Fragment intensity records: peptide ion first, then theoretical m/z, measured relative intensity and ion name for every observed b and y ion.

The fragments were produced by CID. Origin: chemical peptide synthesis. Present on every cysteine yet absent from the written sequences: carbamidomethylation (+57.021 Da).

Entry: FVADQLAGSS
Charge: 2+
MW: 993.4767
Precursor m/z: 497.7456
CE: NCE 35
[674.351, 1000] "b6"
[745.388, 779] "b7"
[889.441, 599] "b9"
[434.225, 555] "y5"
[561.267, 550] "b5"
[321.140, 471] "y4"
[748.347, 384] "y8"
[562.283, 281] "y6"
[433.208, 249] "b4"
[247.144, 243] "b2"
[250.103, 230] "y3"
[677.310, 210] "y7"
[802.409, 203] "b8"
[318.181, 118] "b3"
[193.082, 63] "y2"
[847.416, 13] "y9"
//

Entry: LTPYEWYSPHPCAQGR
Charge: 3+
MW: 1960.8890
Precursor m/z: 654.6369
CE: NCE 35
[874.386, 1000] "y14++"
[679.807, 209] "y11++"
[505.235, 184] "y9++"
[586.767, 148] "y10++"
[825.860, 78] "y13++"
[744.328, 71] "y12++"
[953.440, 53] "b7"
[604.298, 39] "b5"
[215.139, 39] "b2"
[413.193, 37] "y7++"
[461.719, 36] "y8++"
[790.377, 29] "b6"
[688.320, 19] "y6"
[344.663, 17] "y6++"
[591.267, 15] "y5"
[825.378, 15] "y7"
[865.885, 14] "b14++"
[801.856, 13] "b13++"
[924.910, 12] "y15++"
[475.255, 11] "b4"
[894.396, 11] "b15++"
[922.431, 9] "y8"
[1040.472, 9] "b8"
[216.122, 8] "y4++"
[686.322, 6] "b11++"
[1009.463, 5] "y9"
[431.236, 4] "y4"
[766.337, 3] "b12++"
[312.192, 3] "b3"
[1137.525, 2] "b9"
[360.199, 2] "y3"
[1274.584, 1] "b10"
[1172.527, 1] "y10"
[296.137, 1] "y5++"
[1371.637, 1] "b11"
[232.140, 1] "y2"
//

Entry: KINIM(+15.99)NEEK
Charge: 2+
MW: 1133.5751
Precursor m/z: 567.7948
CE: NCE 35
[356.229, 1000] "b3"
[893.403, 986] "y7"
[1006.487, 706] "y8"
[859.434, 636] "b7"
[988.477, 416] "b8"
[276.155, 285] "y2"
[519.241, 250] "y4"
[494.742, 225] "b8++"
[779.360, 218] "y6"
[666.276, 199] "y5"
[469.313, 153] "b4"
[503.747, 133] "y8++"
[616.349, 116] "b5"
[242.186, 113] "b2"
[730.392, 96] "b6"
[405.198, 89] "y3"
[447.205, 83] "y7++"
[430.221, 71] "b7++"
[260.124, 63] "y4++"
[390.184, 48] "y6++"
[235.160, 31] "b4++"
[333.642, 6] "y5++"
//

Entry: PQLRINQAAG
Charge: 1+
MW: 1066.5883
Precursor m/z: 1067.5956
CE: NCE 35
[992.564, 1000] "b9"
[722.431, 675] "b6"
[495.304, 590] "b4"
[842.484, 487] "y8"
[921.526, 420] "b8"
[850.489, 347] "b7"
[729.400, 195] "y7"
[608.388, 163] "b5"
[970.543, 119] "y9"
[339.203, 43] "b3"
[573.299, 41] "y6"
[460.215, 35] "y5"
//

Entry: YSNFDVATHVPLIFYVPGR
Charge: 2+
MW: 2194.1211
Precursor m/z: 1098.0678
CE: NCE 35
[1061.614, 1000] "y9"
[1134.521, 417] "b10"
[1160.683, 233] "y10"
[1297.742, 208] "y11"
[1469.826, 174] "y13"
[1035.453, 168] "b9"
[1398.789, 165] "y12"
[738.393, 160] "y6"
[1866.943, 87] "b16"
[1457.742, 67] "b13"
[851.477, 42] "y7"
[973.020, 41] "y17++"
[591.325, 40] "y5"
[329.193, 37] "y3"
[1568.895, 37] "y14"
[964.561, 24] "y8"
[1604.811, 24] "b14"
[1767.874, 23] "b15"
[1344.658, 22] "b12"
[428.262, 22] "y4"
[842.464, 20] "y15++"
[915.999, 20] "y16++"
[784.951, 19] "y14++"
[627.241, 18] "b5"
[726.309, 18] "b6"
[797.346, 16] "b7"
[1683.922, 16] "y15"
[898.394, 16] "b8"
[884.441, 9] "b15++"
[735.417, 9] "y13++"
[1016.536, 8] "y18++"
[512.214, 7] "b4"
[616.291, 5] "b11++"
[1231.574, 5] "b11"
[649.374, 4] "y11++"
[982.501, 3] "b17++"
[518.230, 3] "b9++"
[365.146, 3] "b3"
[1830.990, 2] "y16"
[1963.995, 2] "b17"
[580.845, 1] "y10++"
[729.375, 1] "b13++"
[531.311, 1] "y9++"
[1945.033, 1] "y17"
//